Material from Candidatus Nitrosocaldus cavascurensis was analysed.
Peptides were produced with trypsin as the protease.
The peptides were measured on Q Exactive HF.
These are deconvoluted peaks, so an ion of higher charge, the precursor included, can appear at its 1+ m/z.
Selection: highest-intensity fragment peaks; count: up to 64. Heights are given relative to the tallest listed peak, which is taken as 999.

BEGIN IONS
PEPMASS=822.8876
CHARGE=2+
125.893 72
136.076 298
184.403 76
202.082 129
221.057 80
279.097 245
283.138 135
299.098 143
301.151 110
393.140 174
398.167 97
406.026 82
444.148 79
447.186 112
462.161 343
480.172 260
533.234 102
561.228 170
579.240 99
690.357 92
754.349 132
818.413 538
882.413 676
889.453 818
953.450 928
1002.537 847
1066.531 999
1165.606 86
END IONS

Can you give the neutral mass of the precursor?
From (m/z − 1.00728) × 2 we get 1643.761 Da.

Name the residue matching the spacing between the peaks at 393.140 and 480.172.
With a residue mass of 87.032, serine (S) matches the gap of 87.032.

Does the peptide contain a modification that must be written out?
Yes, this peptide has oxidation on M12.

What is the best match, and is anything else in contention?
YDNSVIAGAFDM(+15.99)LGR (99%)

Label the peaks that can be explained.
- 754.349: y6
- 882.413: y8
- 953.450: y9
- 1066.531: y10
- 1165.606: y11
- 279.097: b2
- 393.140: b3
- 480.172: b4
- 579.240: b5
- 690.357: y6-CH4SO
- 818.413: y8-CH4SO
- 889.453: y9-CH4SO
- 1002.537: y10-CH4SO
- 462.161: b4-H2O
- 561.228: b5-H2O
- 202.082: int NS
- 283.138: int NSV-H2O
- 301.151: int NSV
- 136.076: immonium Y

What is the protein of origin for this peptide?
Putative subtilase family protein (NCAV_0189, A0A2K5AP55), residues 1302 to 1316.

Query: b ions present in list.
b2, b3, b4 and b5.

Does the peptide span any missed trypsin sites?
There are none.

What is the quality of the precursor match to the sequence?
Theoretical m/z = 822.8880, thus error = -0.4 ppm.